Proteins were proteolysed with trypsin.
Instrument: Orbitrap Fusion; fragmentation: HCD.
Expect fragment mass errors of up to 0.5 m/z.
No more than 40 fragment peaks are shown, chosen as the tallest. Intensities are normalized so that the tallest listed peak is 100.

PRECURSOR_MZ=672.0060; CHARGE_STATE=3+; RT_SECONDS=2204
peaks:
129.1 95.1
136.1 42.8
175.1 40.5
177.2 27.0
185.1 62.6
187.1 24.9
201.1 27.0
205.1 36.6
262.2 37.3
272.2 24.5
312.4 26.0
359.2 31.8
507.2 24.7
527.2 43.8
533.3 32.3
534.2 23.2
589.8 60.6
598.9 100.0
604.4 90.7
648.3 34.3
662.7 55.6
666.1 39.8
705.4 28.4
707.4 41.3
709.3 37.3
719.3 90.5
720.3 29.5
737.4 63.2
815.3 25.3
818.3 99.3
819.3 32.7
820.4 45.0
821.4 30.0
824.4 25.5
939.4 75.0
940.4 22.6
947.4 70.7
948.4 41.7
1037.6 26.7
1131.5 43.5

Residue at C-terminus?
Arginine, R.

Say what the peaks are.
175.1 y1, 533.3 y4, 604.4 y5, 719.3 y6, 818.3 y7, 947.4 y8, 359.2 b3, 527.2 b5, 312.4 b6²⁺, 737.4 b7, 824.4 b8, 939.4 b9, 598.9 b11²⁺, 648.3 b12²⁺, 589.8 b11-H2O²⁺, 666.1 precursor-H2O³⁺, 720.3 y6 M+1, 819.3 y7 M+1, 940.4 b9 M+1, 948.4 y8 M+1

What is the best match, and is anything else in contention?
{"SDRPAPISDKEVDAIMNR": 0.99}

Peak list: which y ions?
y1, y4, y5, y6, y7 and y8.

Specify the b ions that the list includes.
b3, b5, b6, b7, b8, b9, b11 and b12.